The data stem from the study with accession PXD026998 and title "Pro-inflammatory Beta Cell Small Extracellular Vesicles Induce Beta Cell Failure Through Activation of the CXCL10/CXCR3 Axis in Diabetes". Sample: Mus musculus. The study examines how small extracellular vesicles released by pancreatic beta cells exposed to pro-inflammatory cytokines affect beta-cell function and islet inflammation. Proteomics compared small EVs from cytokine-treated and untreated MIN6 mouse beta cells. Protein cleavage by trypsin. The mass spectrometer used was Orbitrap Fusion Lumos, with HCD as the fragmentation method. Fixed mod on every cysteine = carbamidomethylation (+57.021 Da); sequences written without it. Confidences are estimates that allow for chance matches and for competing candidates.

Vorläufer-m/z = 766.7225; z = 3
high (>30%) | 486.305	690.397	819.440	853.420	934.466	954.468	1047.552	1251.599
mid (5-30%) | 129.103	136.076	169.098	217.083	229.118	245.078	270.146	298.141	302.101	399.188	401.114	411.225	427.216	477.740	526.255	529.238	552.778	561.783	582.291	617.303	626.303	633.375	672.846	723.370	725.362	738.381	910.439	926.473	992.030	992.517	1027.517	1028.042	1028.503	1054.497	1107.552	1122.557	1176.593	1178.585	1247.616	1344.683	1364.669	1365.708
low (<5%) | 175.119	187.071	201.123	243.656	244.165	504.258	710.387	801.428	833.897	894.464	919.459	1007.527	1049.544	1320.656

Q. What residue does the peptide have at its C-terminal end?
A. R, arginine.

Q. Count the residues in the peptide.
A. It has 21 residues.

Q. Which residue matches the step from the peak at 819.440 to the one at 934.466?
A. They sit 115.026 apart, and that matches aspartate (D) (residue mass 115.027).

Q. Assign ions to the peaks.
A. [(175.119, "y1"), (486.305, "y4"), (243.656, "y4++"), (633.375, "y5"), (690.397, "y6"), (819.440, "y7"), (934.466, "y8"), (1047.552, "y9"), (1176.593, "y10"), (1344.683, "y12"), (672.846, "y12++"), (723.370, "y13++"), (992.030, "y18++"), (245.078, "b2"), (529.238, "b5"), (725.362, "b7"), (853.420, "b8"), (427.216, "b8++"), (954.468, "b9"), (477.740, "b9++"), (1122.557, "b11"), (561.783, "b11++"), (1251.599, "b12"), (626.303, "b12++"), (801.428, "y7-H2O"), (552.778, "b11-H2O++"), (617.303, "b12-H2O++"), (217.083, "a2"), (926.473, "a9"), (169.098, "int. PA"), (187.071, "int. EG"), (201.123, "int. ID-CO"), (229.118, "int. ID"), (270.146, "int. TPA"), (298.141, "int. PAE"), (302.101, "int. DEG"), (399.188, "int. TPAE"), (411.225, "int. PAEI"), (526.255, "int. PAEID")]

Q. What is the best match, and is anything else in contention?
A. DEAGRPVQTPAEIDEGFPLTR [99%]

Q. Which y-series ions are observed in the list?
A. y1, y4, y5, y6, y7, y8, y9, y10, y12, y13 and y18.